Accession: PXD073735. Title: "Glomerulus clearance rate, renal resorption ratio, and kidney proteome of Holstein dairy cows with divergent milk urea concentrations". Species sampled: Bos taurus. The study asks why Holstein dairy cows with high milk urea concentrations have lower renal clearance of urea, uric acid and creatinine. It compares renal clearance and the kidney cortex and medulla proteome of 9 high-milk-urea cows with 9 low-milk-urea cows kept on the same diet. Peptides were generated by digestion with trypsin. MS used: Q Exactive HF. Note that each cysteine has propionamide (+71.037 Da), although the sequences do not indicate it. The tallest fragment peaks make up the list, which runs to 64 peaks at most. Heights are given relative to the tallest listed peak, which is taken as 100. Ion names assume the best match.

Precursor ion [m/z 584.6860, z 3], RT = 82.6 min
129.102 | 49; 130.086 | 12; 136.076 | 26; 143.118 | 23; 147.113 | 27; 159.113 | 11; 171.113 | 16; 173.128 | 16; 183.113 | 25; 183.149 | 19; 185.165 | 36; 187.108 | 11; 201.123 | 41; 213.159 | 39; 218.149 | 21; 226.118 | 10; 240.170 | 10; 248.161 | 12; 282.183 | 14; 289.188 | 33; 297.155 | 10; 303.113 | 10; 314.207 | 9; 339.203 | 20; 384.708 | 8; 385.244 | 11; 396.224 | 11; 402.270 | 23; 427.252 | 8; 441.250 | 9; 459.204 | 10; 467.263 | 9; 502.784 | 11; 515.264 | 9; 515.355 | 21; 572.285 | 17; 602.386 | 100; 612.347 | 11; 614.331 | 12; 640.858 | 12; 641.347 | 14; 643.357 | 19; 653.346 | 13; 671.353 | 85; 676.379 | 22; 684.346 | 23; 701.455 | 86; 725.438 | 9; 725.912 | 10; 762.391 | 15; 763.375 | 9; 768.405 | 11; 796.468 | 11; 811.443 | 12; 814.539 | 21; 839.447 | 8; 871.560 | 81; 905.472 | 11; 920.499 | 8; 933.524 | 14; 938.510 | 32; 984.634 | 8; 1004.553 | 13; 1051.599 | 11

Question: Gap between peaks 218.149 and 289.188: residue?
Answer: For a gap of 71.039, the match is alanine (A), with residue mass 71.037.

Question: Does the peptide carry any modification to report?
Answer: No, there is none to report.

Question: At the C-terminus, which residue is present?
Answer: Lysine (K).

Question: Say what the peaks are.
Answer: 147.11: y1+ +K, 218.15: y2+ +A, 289.19: y3+ +A, 402.27: y4+ +L, 515.36: y5+ +L, 602.39: y6+ +S, 701.46: y7+ +V, 814.54: y8+ +L, 871.56: y9+ +G, 984.63: y10+ +I, 213.16: b2+ +VL, 614.33: b6+, 671.35: b7+ +G, 768.41: b8+ +P, 938.51: b10+ +IG, 1051.60: b11+ +L, 129.10: y1-H2O+, 130.09: y1-NH3+, 201.12: y2-NH3+, 385.24: y4-NH3+, 653.35: b7-H2O+, 920.50: b10-H2O+, 185.17: a2+, 643.36: a7+, 143.12: internal IG-CO, 159.11: internal VS-CO, 171.11: internal IG, 187.11: internal VS, 226.12: internal AGP, 303.11: internal CGA, 314.21: internal SLL, 339.20: internal AGPI

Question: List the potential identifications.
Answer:
1. VLVCGAGPIGLVSLLAAK | confident, 99%

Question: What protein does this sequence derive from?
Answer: Sorbitol dehydrogenase (SORD, Q58D31), residues 175 to 192.